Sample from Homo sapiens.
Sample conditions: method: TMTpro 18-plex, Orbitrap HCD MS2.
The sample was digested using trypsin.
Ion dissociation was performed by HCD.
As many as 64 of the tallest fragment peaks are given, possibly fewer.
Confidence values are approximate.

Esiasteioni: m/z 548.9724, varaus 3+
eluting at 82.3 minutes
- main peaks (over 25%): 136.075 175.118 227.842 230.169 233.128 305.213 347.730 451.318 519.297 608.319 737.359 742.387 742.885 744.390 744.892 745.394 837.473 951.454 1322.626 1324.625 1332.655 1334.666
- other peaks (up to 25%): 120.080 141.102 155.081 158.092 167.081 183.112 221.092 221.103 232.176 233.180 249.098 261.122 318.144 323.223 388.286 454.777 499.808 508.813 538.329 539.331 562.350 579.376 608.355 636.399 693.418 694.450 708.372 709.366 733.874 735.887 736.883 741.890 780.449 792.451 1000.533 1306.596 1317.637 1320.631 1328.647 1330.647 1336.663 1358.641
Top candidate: [TMTpro]-STDEVDSK[TMTpro]R
Match confidence: confident
Formula: C56[13C]14H119N15[15N]4O25
Monoisotopic mass: 1643.8976 Da
Precursor error: -1.3 ppm
Share of listed intensity explained: 23%
Bond coverage: 4 of 8
Taxon: Homo sapiens
Marked peaks:
  158.092 y1-NH3+
  175.118 y1+
  305.213 cleaved tag
  347.730 y3++
  454.777 y5++
  519.297 y6++
  608.319 b3+
  694.450 y3+
  709.366 a4+
  737.359 b4+
  792.451 y4-NH3+
  951.454 b6+